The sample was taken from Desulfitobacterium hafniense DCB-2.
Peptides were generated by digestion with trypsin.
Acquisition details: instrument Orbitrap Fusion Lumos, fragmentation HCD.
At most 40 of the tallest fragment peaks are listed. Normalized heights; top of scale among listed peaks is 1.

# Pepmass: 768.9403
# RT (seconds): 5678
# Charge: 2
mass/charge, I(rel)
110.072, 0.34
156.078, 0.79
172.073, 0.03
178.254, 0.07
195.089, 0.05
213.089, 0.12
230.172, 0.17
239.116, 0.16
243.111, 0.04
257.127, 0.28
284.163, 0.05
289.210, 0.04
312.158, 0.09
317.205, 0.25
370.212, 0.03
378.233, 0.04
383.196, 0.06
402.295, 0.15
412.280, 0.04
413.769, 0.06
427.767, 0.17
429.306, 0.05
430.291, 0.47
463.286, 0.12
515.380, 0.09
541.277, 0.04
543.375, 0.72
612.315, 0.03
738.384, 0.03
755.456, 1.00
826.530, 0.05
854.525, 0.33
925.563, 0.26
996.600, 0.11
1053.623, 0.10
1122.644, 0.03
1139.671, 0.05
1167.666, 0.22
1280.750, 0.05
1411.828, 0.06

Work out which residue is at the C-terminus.
H, histidine.

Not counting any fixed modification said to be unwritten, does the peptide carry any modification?
Yes, a TMT 6/10/11-plex tag on the N-terminus.

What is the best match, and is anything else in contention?
#1 (tmt)-SILPDVAAGNLTH [0.99]

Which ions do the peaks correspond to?
Imm-H at 110.072; y1 at 156.078; int GN at 172.073; int PD at 213.089; tag ion at 230.172; y2-H2O at 239.116; int AGN at 243.111; y2 at 257.127; a1 at 289.210; int PDV at 312.158; b1 at 317.205; y3 at 370.212; int PDVA at 383.196; a2 at 402.295; b2-H2O at 412.280; b2 at 430.291; a3 at 515.380; y5 at 541.277; b3 at 543.375; y6 at 612.315; b5 at 755.456; a6 at 826.530; b6 at 854.525; b7 at 925.563; b8 at 996.600; b9 at 1053.623; a10 at 1139.671; b10 at 1167.666; b11 at 1280.750

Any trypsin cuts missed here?
None present.

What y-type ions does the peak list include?
y1, y2, y3, y5 and y6.

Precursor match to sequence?
We calculate m/z 768.9328, so the error is +9.8 ppm.

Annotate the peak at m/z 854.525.
The peak at m/z 854.525 is assigned to b6, which represents the first 6 residues (SILPDV), charge 1+.